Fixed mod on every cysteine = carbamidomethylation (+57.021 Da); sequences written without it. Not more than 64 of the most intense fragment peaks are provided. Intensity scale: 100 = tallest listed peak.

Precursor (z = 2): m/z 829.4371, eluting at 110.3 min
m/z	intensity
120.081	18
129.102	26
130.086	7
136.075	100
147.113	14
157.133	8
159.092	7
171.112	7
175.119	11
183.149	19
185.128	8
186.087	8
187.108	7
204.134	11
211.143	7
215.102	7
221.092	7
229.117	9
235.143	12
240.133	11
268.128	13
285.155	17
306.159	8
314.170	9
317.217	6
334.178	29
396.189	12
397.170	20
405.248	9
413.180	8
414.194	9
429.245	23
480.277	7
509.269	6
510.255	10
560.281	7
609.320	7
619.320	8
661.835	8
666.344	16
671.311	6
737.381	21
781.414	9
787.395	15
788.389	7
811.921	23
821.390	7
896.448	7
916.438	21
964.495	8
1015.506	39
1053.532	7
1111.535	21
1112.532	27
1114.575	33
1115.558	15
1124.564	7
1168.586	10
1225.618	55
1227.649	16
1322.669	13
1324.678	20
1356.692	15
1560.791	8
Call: IGYVGGFNIAGEYLGK (99%)
Mods: none; Theoretical neutral mass: 1656.8512 Da; Intensity explained: 39%; Bonds covered: 12 of 15; Taxon: Bacillus atrophaeus
Assigned peaks:
mz,ion
120.081,immonium F
129.102,y1-H2O
130.086,y1-NH3
136.075,immonium Y
147.113,y1
171.112,b2
187.108,y2-NH3
204.134,y2
317.217,y3
334.178,b3
480.277,y4
609.320,y5
666.344,y6
737.381,y7
964.495,y9
1168.586,y11
1225.618,y12
1324.678,y13

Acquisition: organism=Bacillus atrophaeus ATCC 9372. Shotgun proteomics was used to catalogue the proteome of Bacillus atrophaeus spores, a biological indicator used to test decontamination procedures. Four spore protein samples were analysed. Sample conditions: strain: ATCC 9372; material: spores; extract: SDS-PAGE single band, trypsin digest. Proteins were subjected to digestion with trypsin. Source instrument: Q Exactive HF.